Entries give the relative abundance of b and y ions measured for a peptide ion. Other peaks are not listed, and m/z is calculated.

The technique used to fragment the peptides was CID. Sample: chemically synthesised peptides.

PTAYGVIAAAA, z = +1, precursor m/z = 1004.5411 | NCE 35
433.208	2 b4;
490.230	2 b5;
589.298	14 b6;
702.382	20 b7;
735.404	2 y8;
773.419	29 b8;
844.456	68 b9;
915.493	100 b10

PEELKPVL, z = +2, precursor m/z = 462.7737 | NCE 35
227.103	39 b2;
231.170	2 y2;
328.223	27 y3;
347.692	5 b6 2+;
356.145	26 b3;
397.226	100 b7 2+;
456.318	10 y4;
469.229	20 b4;
569.402	20 y5;
597.324	16 b5;
694.377	3 b6;
698.445	59 y6;
793.445	17 b7;
827.487	20 y7

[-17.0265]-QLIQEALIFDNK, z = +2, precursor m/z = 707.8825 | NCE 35
261.156	7 y2;
338.207	4 b3;
376.183	23 y3;
466.266	6 b4;
523.251	100 y4;
539.282	17 y9 2+;
595.309	27 b5;
595.824	9 y10 2+;
636.335	49 y5;
652.366	3 y11 2+;
666.346	43 b6;
749.419	22 y6;
779.430	60 b7;
820.456	17 y7;
892.514	85 b8;
949.499	15 y8;
1039.582	25 b9;
1077.557	5 y9;
1154.609	3 b10;
1268.652	2 b11

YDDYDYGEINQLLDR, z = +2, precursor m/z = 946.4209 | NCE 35
279.098	2 b2;
290.146	6 y2;
394.124	13 b3;
403.230	13 y3;
516.314	19 y4;
529.285	9 y9 2+;
557.188	10 b4;
610.817	2 y10 2+;
644.373	13 y5;
668.331	2 y11 2+;
672.215	28 b5;
749.862	4 y12 2+;
758.416	69 y6;
807.376	9 y13 2+;
835.278	32 b6;
864.889	2 y14 2+;
871.500	49 y7;
892.300	9 b7;
1000.542	20 y8;
1021.342	21 b8;
1057.564	100 y9;
1134.426	30 b9;
1220.627	52 y10;
1248.469	7 b10;
1335.654	30 y11;
1376.528	11 b11;
1489.612	8 b12;
1498.717	5 y12;
1602.696	9 b13;
1613.744	1 y13;
1717.723	5 b14

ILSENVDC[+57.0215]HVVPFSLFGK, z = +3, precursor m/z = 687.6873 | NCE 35
227.175	4 b2;
398.224	3 y7 2+;
584.277	5 b10 2+;
633.811	4 b11 2+;
645.837	7 y11 2+;
703.350	4 y12 2+;
752.884	1 y13 2+;
771.388	1 b7;
795.440	11 y7;
809.906	8 y14 2+;
874.427	4 y15 2+;
894.508	3 y8;
917.943	100 y16 2+;
974.485	8 y17 2+

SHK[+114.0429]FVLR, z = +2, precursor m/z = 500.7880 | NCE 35
175.119	12 y1;
225.098	50 b2;
288.203	15 y2;
357.190	8 b5 2+;
387.271	15 y3;
388.742	4 y5 2+;
413.732	5 b6 2+;
457.272	45 y6 2+;
467.236	28 b3;
534.340	55 y4;
614.305	6 b4;
713.373	10 b5;
776.478	100 y5;
826.457	14 b6

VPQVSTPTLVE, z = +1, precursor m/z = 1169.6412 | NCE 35
424.255	5 b4;
511.287	2 b5;
558.313	28 y5;
612.335	17 b6;
659.361	8 y6;
709.388	1 b7;
746.393	3 y7;
810.436	7 b8;
845.461	4 y8;
923.520	48 b9;
973.520	6 y9;
1022.588	100 b10;
1070.573	9 y10

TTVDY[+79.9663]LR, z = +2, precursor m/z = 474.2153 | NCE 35
175.119	12 y1;
203.103	28 b2;
288.203	5 y2;
302.171	2 b3;
373.168	22 y5 2+;
417.198	6 b4;
423.691	4 y6 2+;
531.233	9 y3;
646.260	44 y4;
660.228	2 b5;
745.328	100 y5;
846.376	2 y6